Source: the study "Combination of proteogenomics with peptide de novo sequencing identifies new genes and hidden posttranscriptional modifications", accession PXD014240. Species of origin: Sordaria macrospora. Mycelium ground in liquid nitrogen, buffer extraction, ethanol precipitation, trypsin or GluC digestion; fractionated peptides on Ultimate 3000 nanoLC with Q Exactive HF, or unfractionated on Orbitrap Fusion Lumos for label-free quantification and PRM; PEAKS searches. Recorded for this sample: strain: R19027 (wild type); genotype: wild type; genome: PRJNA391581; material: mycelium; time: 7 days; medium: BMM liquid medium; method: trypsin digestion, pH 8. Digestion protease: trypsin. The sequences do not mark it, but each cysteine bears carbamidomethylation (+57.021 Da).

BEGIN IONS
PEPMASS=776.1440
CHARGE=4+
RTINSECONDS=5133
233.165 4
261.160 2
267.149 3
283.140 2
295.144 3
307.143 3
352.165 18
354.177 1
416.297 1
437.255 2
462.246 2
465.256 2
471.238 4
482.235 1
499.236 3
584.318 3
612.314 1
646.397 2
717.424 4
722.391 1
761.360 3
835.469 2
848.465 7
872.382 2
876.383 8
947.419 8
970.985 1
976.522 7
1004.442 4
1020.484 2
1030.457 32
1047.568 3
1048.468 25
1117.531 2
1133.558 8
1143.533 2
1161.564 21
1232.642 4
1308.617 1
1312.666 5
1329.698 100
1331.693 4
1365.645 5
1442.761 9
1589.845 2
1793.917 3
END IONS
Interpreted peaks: 416.297 is y3+ | 646.397 is y5+ | 717.424 is y6+ | 848.465 is y7+ | 976.522 is y8+ | 1047.568 is y9+ | 1232.642 is y11+ | 1329.698 is y12+ | 1442.761 is y13+ | 1589.845 is y14+ | 1793.917 is y16+ | 462.246 is b4+ | 761.360 is b7+ | 876.383 is b8+ | 947.419 is b9+ | 1048.468 is b10+ | 1161.564 is b11+ | 1308.617 is b12+ | 1365.645 is b13+ | 970.985 is b18++ | 1312.666 is y12-NH3+ | 1030.457 is b10-H2O+ | 1143.533 is b11-H2O+ | 1133.558 is a11+ | 233.165 is IF-CO internal | 261.160 is IF internal | 267.149 is FF-CO internal | 283.140 is PAN internal | 295.144 is FF internal | 352.165 is FGF internal | 354.177 is PANA internal | 482.235 is PANAQ internal | 499.236 is FGFF internal
Peptide candidates:
1) SAFRPSDDATIFGFFIPANAQMATELKR [near certain, 99%]
Modified residues: none
Elemental formula: C140H213N37O41S
Intensity explained: 91%
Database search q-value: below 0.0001
Organism: Sordaria macrospora
Neutral mass: 3100.547 Da
Order not shown by the fragments: S1-R4, P5-D7, T24-E25, L26-R28